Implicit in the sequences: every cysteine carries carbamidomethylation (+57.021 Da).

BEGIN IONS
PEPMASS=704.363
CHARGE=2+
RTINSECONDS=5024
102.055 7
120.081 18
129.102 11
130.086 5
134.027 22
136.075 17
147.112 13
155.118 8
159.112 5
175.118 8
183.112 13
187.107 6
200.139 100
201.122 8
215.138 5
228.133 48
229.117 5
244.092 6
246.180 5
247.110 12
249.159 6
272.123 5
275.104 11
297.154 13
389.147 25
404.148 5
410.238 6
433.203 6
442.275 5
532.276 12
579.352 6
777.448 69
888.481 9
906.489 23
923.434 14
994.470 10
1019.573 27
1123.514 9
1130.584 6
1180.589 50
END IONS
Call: N[+0.9840]LCLEPTSFVVK (high)
Intensity explained: 39%
From protein: 33 kDa subunit of oxygen evolving system of photosystem II (AXG93_4295s1910, A0A176WD99)
Location: 132-143
Organism: Marchantia polymorpha
Measured neutral mass: 1406.711 Da
Identified fragments: imm(E) 102.055, imm(F) 120.081, y1-H2O 129.102, y1-NH3 130.086, y1 147.112, a2 201.122, b2 229.117, y2 246.180, b3 389.147, int(PTSF) 433.203, int(PTSFV) 532.276, y5 579.352, y7 777.448, y8-H2O 888.481, y8 906.489, y9 1019.573

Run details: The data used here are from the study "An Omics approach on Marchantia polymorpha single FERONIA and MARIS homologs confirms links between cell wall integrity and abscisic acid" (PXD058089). The sample derives from Marchantia polymorpha. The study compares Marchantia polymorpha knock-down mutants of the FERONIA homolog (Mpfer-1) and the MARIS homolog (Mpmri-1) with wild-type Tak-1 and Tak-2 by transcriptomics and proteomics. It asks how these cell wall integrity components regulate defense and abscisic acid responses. Experimental condition: run type: fraction series; material: thallus with rhizoids; pooled conditions: Tak-1, Tak-2, Mpfer-1, Mpmri-1; extract: strong cation exchange fractionation; fraction: SCX fraction 7. The protease used was trypsin. These are HCD spectra acquired on Q Exactive Plus.